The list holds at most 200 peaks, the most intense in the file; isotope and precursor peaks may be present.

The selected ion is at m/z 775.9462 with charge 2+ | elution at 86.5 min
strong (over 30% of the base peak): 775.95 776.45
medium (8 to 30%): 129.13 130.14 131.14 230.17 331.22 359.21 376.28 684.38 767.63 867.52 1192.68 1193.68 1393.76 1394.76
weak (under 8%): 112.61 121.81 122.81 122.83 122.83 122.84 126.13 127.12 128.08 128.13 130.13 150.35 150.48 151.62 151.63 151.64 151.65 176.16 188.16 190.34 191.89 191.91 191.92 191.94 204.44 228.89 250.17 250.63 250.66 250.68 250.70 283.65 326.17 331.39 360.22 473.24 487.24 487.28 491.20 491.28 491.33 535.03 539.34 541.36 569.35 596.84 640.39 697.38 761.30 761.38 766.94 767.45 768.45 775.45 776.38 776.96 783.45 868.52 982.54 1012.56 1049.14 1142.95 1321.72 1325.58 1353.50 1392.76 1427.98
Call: [+229.1629]-EPIDVQTYK[+229.1629] [very strong, 99%]
Mods: a TMT 6/10/11-plex tag on the N-terminus and a TMT 6/10/11-plex tag on K9
Monoisotopic mass: 1549.8758 Da
Backbone bonds with an ion: 7 of 8
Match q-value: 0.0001
Organism: Lacticaseibacillus rhamnosus
Observed mass: 1549.878 Da
Order not shown by the fragments: P2-I3
Assigned peaks: 126.13 -> tag reporter | 127.12 -> tag reporter | 128.13 -> tag reporter | 129.13 -> tag reporter | 130.13 -> tag reporter | 130.14 -> tag reporter | 131.14 -> tag reporter | 230.17 -> intact tag | 326.17 -> PID internal | 331.22 -> a1 | 359.21 -> b1 | 360.22 -> b1 M+1 | 376.28 -> y1 | 539.34 -> y2 | 541.36 -> a3 | 569.35 -> b3 | 596.84 -> y8²⁺ | 640.39 -> y3 | 684.38 -> b4 | 766.94 -> parent-H2O²⁺ | 768.45 -> y4 | 775.95 -> parent²⁺ | 776.45 -> parent²⁺ M+1 | 783.45 -> b5 | 867.52 -> y5 | 868.52 -> y5 M+1 | 982.54 -> y6 | 1012.56 -> b7 | 1192.68 -> y8 | 1193.68 -> y8 M+1

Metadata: Species sampled: Lacticaseibacillus rhamnosus. Sample details: strain: BS-Pro-8 (KCTC 15876BP); material: bacterial vesicles (extracellular vesicles and cell-derived vesicles, pooled); method: TMT 6-plex, nano-LC C18, Orbitrap Exploris 480; tmt channels: extracellular vesicles and cell-derived vesicles. Cleavage enzyme: trypsin. These are HCD spectra.